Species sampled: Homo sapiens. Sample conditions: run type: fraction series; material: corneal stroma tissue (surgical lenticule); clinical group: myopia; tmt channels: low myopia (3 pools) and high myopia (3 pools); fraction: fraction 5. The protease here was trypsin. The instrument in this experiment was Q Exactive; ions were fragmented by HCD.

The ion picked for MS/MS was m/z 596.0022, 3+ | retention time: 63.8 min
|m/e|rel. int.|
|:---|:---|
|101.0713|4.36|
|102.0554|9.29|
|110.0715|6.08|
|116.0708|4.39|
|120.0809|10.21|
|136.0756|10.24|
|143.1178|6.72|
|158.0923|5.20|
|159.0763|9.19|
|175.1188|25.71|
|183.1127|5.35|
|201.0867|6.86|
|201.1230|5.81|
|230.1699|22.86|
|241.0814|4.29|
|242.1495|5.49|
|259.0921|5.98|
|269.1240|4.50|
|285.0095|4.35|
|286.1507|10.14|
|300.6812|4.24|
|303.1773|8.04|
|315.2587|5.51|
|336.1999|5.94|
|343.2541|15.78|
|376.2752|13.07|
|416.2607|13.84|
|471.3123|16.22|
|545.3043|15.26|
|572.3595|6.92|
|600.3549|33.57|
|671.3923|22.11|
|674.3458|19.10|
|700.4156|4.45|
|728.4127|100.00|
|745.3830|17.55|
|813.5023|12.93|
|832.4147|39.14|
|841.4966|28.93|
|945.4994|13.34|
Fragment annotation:
175.12: y1 +R
303.18: y2 +Q
416.26: y3 +L
545.30: y4 +E
674.35: y5 +E
745.38: y6 +A
832.41: y7 +S
945.50: y8 +L
343.25: b1 +[+229.1629]-L
471.31: b2 +Q
600.35: b3 +E
671.39: b4 +A
728.41: b5 +G
841.50: b6 +I
158.09: y1-NH3
286.15: y2-NH3
315.26: a1
572.36: a3
700.42: a5
813.50: a6
159.08: internal SA
183.11: internal LS-H2O
201.09: internal EA
201.12: internal LS
241.08: internal EE-H2O
242.15: internal LQ
259.09: internal EE
101.07: Imm-Q
102.06: Imm-E
230.17: cleaved tag
Proposed peptides:
1) [+229.1629]-LQEAGILSAEELQR: 99%
Modified residues: a TMT 6/10/11-plex tag on the N-terminus | Explained intensity: 88% | Cleavages seen: 13 of 13 | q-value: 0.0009 | Observed mass: 1784.985 Da | Residues whose order the peaks leave open: none